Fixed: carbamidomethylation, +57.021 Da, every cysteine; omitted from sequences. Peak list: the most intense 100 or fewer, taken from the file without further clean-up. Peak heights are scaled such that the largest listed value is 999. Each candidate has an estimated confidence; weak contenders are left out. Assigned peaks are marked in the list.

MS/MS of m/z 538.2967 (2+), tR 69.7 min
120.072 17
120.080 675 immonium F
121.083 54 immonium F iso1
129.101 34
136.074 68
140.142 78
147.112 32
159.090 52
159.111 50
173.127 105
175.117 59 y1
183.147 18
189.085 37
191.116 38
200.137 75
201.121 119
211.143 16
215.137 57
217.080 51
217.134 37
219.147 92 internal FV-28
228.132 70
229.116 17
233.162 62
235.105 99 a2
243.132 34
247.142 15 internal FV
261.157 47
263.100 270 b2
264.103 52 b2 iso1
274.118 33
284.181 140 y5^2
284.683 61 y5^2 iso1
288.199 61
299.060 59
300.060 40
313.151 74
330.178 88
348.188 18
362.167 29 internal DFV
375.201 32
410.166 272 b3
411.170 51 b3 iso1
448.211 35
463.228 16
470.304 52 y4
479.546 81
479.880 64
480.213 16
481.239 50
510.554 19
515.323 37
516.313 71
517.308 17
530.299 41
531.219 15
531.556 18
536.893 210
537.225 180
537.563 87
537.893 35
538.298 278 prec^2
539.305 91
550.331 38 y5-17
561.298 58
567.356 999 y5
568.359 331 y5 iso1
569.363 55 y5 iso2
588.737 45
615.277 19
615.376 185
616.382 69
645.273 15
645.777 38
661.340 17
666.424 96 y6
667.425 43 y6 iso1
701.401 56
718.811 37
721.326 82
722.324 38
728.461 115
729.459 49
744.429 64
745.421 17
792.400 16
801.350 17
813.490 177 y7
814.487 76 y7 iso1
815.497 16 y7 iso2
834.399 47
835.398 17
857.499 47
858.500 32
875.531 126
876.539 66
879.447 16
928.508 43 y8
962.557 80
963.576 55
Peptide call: FDFVPPVVR [confident, 99%]
Modifications: none
Formula: C53H78N12O12
Theoretical neutral mass: 1074.5862 Da
Intensity explained: 50%
Backbone bonds with an ion: 6 of 8
Peptide ends: one end was not made by the enzyme

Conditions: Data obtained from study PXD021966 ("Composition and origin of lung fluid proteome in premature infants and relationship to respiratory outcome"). Taxon: Homo sapiens. Cleavage enzyme: trypsin. Fragmentation was carried out by HCD, with Q Exactive as the instrument.